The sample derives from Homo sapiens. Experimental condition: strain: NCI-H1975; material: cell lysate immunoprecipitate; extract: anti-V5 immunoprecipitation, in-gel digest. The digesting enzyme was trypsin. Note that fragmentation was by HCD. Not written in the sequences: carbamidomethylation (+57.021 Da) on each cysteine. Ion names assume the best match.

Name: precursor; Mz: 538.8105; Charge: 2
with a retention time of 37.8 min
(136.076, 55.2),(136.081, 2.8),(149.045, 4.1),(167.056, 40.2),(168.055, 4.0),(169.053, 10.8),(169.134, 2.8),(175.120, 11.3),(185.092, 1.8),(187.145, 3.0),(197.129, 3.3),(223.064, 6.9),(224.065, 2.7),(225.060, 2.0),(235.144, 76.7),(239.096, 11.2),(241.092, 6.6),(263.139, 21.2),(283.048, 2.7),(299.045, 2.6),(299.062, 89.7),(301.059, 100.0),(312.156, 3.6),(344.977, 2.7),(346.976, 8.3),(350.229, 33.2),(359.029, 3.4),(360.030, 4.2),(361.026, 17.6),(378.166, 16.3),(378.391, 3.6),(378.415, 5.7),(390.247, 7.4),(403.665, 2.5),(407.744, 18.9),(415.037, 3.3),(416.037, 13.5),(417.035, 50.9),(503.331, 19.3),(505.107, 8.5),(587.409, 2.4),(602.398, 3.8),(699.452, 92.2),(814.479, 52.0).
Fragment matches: 136.076 [imm. Y], 169.134 [internal PV-CO], 175.120 [y1], 197.129 [internal PV], 235.144 [a2], 263.139 [b2], 312.156 [internal VDP], 350.229 [y6^2], 378.166 [b3], 390.247 [y3], 407.744 [y7^2], 503.331 [y4], 602.398 [y5], 699.452 [y6], 814.479 [y7]
Possible peptides:
- YVDPVISKR (99%)
Mods: none | Chemical formula: C49H81N13O14 | Calculated mass: 1075.6026 Da | Error: +3.6 ppm | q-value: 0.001 | Source protein: Ensconsin (MAP7, Q14244) | Position in protein: 190-198 | Organism: Homo sapiens | Order not shown by the fragments: Y1-V2, S7-K8